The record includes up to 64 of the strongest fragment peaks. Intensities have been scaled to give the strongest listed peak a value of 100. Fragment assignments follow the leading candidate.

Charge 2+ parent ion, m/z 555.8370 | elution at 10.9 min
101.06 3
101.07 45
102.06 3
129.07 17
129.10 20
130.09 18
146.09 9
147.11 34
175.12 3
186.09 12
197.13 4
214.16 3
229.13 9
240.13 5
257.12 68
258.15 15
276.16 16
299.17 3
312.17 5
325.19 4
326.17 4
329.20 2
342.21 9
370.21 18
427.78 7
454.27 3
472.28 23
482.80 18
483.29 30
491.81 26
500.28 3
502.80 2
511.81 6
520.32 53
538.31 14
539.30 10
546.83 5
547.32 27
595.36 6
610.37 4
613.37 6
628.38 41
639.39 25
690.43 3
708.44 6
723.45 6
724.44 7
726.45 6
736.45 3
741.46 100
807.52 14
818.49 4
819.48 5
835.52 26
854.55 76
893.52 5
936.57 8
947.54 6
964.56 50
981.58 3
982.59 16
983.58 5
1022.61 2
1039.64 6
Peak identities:
147.11	y1
276.16	y2
472.28	y4
628.38	y5
741.46	y6
854.55	y7
427.78	y7²⁺
491.81	y8²⁺
520.32	y9²⁺
129.07	b2
257.12	b3
370.21	b4
483.29	b5
639.39	b6
736.45	b7
835.52	b8
964.56	b9
129.10	y1-H2O
130.09	y1-NH3
258.15	y2-H2O
454.27	y4-H2O
610.37	y5-H2O
723.45	y6-H2O
724.44	y6-NH3
482.80	y8-H2O²⁺
1022.61	y9-NH3
511.81	y9-NH3²⁺
818.49	b8-NH3
947.54	b9-NH3
101.07	a2
229.13	a3
342.21	a4
807.52	a8
936.57	a9
546.83	prec-H2O²⁺
547.32	prec-NH3²⁺
186.09	internal GQ
197.13	internal PV
299.17	internal GQI
326.17	internal PVE
102.06	E immonium
Possible identities:
#1 AGQIIRPVEK (prob. 99%)
PTMs: none | Molecular formula: C49H87N15O14 | Precursor error: +3.4 ppm | Bonds covered: 9 of 9 | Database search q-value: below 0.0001 | Organism: Methanococcus maripaludis | Measured neutral mass: 1109.659 Da

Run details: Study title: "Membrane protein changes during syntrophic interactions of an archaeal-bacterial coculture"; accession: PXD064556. Species in the dataset: Nitratidesulfovibrio vulgaris str. Hildenborough and Methanococcus maripaludis S2. enzyme=trypsin. Fragmentation was carried out by HCD, with Orbitrap Exploris 480 as the instrument.